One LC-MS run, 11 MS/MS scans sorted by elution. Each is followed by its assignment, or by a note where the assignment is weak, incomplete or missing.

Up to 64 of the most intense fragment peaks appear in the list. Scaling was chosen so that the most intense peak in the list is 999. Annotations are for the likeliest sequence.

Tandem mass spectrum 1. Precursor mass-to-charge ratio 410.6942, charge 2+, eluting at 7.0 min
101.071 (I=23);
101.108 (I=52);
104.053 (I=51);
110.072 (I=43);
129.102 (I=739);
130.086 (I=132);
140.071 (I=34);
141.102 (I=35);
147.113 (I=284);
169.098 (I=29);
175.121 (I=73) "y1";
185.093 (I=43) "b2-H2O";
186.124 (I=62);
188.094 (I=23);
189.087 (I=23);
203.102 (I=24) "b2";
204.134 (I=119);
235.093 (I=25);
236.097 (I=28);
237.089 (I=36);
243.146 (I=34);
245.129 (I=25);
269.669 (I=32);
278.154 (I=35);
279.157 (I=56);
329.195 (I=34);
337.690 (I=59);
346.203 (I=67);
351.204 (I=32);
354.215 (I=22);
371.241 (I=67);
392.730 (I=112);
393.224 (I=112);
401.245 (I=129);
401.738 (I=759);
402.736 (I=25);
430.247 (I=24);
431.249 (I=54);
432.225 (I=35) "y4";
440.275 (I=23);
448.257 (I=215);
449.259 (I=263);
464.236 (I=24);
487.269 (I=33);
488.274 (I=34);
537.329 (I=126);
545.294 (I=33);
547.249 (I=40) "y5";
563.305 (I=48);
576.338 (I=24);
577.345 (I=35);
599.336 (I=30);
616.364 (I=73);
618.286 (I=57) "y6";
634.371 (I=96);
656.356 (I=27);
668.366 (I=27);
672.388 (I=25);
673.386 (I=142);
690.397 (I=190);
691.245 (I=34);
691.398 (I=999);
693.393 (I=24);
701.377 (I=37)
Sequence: TTADGEAR
Probability: 0.65
Apparently also in the isolation window: KGGKPFGK, charge 2, m/z 409.75; its peaks: y1 147.113, b2 186.124, y2 204.134, b3 243.146, y3 351.204, b4 371.241, y4 448.257, b7 672.388, y7 690.397

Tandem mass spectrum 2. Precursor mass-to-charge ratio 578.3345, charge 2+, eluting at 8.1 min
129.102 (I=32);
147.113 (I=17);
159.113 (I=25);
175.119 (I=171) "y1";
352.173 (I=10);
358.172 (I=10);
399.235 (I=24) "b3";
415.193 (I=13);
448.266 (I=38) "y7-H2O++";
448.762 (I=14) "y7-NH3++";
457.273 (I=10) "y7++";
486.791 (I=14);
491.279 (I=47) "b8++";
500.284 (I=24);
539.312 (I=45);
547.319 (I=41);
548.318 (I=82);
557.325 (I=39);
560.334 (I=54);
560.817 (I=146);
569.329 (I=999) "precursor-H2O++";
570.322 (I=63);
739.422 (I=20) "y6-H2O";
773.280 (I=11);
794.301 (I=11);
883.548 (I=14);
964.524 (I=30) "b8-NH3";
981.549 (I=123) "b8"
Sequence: IERPTRIDR
Probability: 0.55

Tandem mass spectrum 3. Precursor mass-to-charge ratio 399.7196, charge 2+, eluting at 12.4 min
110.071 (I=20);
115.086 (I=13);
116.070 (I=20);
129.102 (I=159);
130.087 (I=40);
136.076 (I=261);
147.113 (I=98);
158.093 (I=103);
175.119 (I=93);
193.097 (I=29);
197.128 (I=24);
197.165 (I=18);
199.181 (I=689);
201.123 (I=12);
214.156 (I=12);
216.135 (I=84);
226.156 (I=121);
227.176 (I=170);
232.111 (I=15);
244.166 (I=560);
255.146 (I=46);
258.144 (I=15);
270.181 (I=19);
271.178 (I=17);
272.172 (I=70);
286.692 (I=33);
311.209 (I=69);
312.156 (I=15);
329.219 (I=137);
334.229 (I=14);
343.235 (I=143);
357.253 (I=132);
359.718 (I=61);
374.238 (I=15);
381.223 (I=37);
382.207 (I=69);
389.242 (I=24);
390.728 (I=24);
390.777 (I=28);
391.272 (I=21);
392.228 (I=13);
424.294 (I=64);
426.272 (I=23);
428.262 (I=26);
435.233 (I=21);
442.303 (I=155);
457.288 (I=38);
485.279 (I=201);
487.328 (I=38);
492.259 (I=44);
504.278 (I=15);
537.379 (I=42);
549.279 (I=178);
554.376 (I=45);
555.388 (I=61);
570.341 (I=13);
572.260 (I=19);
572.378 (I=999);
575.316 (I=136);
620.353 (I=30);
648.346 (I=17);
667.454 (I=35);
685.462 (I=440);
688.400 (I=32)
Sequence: not identified

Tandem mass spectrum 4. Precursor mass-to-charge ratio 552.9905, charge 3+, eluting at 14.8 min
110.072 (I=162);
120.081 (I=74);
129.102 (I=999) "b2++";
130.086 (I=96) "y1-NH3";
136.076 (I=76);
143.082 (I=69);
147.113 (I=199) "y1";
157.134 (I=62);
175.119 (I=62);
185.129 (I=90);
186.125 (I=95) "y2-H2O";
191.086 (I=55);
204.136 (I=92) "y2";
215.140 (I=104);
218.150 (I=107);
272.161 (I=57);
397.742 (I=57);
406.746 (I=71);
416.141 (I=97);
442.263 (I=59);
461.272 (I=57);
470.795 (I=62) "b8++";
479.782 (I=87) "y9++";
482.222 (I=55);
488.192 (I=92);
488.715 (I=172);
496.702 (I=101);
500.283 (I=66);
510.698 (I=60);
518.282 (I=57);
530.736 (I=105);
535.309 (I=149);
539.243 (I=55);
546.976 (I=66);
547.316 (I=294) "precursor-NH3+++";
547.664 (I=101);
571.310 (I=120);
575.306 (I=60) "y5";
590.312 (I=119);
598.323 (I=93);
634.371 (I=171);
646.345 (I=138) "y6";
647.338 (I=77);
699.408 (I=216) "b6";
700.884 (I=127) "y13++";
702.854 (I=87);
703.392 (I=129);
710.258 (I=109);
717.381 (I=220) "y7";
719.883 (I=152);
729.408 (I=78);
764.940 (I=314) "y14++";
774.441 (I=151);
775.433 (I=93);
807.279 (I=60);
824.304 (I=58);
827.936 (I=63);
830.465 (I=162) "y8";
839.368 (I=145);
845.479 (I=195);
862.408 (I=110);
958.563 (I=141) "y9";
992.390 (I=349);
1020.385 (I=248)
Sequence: KKAEEIKLAAIEEGK
Probability: 0.99

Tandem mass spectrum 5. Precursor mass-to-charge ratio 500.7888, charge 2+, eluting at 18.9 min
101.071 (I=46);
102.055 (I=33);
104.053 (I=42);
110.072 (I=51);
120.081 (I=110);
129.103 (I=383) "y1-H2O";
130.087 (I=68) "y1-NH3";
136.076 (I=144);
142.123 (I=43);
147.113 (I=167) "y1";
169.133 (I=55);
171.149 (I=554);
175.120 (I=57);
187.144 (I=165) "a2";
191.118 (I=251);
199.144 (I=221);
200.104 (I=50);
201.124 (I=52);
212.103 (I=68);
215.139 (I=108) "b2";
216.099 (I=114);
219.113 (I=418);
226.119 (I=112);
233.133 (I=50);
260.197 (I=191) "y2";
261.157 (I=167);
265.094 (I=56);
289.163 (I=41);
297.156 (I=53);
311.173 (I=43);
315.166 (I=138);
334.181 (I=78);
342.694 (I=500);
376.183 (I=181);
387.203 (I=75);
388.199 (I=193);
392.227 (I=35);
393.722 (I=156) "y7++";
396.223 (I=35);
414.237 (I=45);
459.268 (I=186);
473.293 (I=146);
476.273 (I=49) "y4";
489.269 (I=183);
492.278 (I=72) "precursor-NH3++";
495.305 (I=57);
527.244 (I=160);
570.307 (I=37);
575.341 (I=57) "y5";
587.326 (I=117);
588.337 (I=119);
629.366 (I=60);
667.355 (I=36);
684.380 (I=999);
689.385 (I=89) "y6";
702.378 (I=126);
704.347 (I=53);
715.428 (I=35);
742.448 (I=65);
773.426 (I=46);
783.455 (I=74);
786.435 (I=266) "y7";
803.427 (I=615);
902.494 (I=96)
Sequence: LTPNVTDIK
Probability: 0.95

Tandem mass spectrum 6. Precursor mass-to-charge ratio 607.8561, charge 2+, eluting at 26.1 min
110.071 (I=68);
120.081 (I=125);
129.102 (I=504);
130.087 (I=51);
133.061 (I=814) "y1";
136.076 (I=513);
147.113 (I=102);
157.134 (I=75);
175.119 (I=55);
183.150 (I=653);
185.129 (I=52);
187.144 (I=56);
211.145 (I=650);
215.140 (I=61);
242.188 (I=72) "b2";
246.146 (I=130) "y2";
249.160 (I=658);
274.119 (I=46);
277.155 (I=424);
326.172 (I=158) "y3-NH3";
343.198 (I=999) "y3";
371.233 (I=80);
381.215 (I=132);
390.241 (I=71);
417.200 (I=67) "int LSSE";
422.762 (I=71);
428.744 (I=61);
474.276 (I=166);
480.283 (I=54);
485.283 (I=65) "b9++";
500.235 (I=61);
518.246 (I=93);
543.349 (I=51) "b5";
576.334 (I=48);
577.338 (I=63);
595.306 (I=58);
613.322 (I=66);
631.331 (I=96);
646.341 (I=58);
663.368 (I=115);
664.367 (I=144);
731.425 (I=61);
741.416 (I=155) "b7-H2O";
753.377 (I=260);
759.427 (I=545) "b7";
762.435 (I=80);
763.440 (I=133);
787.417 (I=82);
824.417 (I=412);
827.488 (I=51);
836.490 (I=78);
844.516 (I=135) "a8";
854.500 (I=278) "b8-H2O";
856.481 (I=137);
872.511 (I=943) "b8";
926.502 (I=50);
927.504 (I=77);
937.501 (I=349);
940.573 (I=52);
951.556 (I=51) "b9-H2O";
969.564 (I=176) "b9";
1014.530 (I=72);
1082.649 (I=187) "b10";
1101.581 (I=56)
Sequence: IKTLSSEIPIN
Probability: 0.95

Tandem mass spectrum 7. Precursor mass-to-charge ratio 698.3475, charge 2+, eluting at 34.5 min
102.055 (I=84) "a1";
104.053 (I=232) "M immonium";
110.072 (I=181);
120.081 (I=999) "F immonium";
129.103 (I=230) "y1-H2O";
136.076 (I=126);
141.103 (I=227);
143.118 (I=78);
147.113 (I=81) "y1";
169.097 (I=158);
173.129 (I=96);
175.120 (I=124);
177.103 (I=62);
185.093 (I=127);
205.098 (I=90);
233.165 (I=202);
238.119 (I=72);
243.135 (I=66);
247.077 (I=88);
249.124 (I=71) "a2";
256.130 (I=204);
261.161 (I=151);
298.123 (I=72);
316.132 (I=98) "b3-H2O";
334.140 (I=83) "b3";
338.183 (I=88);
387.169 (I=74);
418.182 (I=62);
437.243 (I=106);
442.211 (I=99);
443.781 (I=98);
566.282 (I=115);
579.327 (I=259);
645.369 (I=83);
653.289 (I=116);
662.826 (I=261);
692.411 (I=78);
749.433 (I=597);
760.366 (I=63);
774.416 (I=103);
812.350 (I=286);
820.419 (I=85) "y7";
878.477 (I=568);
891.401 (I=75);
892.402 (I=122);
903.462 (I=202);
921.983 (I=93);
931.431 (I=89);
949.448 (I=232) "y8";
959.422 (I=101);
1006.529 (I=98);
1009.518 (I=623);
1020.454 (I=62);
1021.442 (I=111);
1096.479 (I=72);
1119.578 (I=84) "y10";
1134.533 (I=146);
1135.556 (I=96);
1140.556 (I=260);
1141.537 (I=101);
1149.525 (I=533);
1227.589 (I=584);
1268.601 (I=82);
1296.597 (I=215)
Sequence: EFGIEMNDSILK
Probability: 0.60

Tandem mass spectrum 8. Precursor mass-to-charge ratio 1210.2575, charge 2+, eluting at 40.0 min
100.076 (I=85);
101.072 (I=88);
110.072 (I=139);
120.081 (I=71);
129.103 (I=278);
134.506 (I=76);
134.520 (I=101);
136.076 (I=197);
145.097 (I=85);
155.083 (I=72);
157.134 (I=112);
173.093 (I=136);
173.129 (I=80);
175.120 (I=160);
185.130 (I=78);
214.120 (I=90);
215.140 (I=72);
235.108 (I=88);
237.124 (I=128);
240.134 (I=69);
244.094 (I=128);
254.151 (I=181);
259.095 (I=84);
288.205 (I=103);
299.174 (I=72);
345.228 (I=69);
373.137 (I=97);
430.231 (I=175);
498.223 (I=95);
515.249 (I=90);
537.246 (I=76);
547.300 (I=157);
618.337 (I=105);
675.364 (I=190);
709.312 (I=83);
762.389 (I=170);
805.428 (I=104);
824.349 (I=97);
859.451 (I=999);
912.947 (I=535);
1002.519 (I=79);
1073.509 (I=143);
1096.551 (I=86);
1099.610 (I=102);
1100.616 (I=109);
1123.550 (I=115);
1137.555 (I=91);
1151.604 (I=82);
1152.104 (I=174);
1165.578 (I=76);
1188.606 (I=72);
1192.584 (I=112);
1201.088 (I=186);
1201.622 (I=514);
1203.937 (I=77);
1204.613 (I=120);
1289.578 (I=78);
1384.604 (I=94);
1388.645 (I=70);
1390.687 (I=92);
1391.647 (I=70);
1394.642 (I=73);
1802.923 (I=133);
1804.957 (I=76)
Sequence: unidentified

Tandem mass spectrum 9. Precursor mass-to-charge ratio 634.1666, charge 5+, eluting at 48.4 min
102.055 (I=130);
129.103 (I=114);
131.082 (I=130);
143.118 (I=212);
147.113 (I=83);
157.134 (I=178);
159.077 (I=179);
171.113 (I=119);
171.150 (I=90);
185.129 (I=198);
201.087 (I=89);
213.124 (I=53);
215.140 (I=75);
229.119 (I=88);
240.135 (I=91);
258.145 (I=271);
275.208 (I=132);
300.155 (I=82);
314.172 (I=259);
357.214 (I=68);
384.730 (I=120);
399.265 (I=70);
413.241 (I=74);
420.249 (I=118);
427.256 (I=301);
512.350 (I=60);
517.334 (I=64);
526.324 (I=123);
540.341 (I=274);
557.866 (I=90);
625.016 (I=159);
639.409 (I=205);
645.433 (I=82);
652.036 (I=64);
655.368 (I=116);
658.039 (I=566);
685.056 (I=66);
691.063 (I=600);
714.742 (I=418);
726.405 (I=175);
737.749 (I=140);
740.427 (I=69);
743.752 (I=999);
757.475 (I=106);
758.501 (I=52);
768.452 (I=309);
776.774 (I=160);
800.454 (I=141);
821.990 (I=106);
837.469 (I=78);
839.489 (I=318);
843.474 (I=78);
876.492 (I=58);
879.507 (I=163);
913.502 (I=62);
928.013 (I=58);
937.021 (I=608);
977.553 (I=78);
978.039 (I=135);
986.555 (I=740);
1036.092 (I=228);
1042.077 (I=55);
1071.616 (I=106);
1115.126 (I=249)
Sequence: no peptide assigned

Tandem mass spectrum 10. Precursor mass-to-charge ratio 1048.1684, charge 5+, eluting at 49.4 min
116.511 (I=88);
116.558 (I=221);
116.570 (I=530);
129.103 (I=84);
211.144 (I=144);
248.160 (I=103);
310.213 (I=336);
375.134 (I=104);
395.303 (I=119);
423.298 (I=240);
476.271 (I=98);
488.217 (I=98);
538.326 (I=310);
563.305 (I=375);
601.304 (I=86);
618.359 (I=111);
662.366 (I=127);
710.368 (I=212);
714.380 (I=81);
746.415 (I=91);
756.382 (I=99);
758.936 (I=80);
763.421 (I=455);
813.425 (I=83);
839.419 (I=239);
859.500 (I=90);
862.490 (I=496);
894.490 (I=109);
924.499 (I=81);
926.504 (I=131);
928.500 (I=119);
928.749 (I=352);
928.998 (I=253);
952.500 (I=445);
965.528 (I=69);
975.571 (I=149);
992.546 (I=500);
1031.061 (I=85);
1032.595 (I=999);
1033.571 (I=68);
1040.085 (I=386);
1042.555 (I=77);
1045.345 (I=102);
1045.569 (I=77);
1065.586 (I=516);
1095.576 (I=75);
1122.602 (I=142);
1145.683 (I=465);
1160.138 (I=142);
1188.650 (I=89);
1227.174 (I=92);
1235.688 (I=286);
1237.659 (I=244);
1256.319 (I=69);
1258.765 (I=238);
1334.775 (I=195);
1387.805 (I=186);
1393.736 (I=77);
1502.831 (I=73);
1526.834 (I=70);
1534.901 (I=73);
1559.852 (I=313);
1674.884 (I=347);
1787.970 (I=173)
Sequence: no peptide assigned

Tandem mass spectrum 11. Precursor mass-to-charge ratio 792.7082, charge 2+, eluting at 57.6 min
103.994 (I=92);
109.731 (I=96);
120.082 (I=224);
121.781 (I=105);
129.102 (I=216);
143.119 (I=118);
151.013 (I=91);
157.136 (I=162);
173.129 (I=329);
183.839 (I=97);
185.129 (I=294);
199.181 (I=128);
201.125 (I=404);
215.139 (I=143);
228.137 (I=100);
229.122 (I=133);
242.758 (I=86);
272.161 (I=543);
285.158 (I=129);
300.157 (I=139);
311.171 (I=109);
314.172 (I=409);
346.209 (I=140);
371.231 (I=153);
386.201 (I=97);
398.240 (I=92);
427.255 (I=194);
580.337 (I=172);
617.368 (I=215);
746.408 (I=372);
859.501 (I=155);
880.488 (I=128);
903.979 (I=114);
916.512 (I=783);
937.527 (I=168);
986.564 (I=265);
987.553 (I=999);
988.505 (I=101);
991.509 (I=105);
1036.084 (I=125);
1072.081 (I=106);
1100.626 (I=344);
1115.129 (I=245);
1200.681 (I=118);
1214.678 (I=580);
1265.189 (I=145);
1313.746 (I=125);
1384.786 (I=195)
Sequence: no peptide assigned
Part of the spectrum fits: TVAVNLAGIEGTLAAGK, charge 2, m/z 792.96; its peaks: b2 201.125, b3 272.161, y4 346.209, b4 371.231, y8 746.408, y10 916.512, y11 987.553, y12 1100.626, y13 1214.678, y14 1313.746, y15 1384.786

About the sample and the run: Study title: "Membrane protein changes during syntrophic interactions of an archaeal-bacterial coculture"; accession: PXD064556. The study's record names Nitratidesulfovibrio vulgaris str. Hildenborough and Methanococcus maripaludis S2. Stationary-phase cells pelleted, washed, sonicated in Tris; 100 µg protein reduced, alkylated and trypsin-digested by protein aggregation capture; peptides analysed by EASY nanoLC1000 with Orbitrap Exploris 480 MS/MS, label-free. The digestion used trypsin. Spectra were recorded on Orbitrap Exploris 480 using HCD fragmentation.